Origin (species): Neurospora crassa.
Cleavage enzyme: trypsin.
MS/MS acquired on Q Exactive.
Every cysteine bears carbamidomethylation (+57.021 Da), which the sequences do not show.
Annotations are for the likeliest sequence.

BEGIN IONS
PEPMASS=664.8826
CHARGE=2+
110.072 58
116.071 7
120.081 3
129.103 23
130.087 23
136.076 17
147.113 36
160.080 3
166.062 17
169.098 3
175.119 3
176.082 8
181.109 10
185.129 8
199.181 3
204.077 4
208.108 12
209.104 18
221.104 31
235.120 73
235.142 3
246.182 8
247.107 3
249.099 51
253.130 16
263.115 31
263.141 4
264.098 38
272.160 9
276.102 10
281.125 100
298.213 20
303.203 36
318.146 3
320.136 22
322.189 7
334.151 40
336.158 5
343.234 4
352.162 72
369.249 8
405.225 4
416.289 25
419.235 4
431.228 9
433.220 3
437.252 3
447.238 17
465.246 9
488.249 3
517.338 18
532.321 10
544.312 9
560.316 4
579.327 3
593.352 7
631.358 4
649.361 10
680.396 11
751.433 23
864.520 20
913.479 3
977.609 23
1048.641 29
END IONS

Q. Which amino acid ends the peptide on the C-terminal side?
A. Lysine (K)

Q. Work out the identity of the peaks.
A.
- 147.11: y1 +K
- 246.18: y2 +V
- 303.20: y3 +G
- 416.29: y4 +L
- 517.34: y5 +T
- 680.40: y6 +Y
- 751.43: y7 +A
- 864.52: y8 +L
- 977.61: y9 +L
- 1048.64: y10 +A
- 593.35: y11^2 +H
- 281.13: b2 +E[Methyl]H
- 352.16: b3 +A
- 465.25: b4 +L
- 649.36: b6 +LA
- 913.48: b8 +YT
- 129.10: y1-18
- 130.09: y1-17
- 263.12: b2-18
- 334.15: b3-18
- 447.24: b4-18
- 560.32: b5-18
- 631.36: b6-18
- 116.07: a1
- 253.13: a2
- 437.25: a4
- 181.11: internal HA-28
- 185.13: internal AL
- 209.10: internal HA
- 272.16: internal TLG
- 298.21: internal ALL
- 318.15: internal AYT-18
- 322.19: internal HAL
- 336.16: internal AYT
- 369.25: internal ALLA
- 110.07: imm. H
- 136.08: imm. Y

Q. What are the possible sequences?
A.
#1 E[Methyl]HALLAYTLGVK: 90%

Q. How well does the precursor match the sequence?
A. +0.5 ppm, based on a calculated m/z of 664.8823.

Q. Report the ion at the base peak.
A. The annotation at m/z 281.125 is b2, which stands for the first 2 residues (EH), charge 1+.

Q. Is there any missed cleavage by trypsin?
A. Zero missed sites.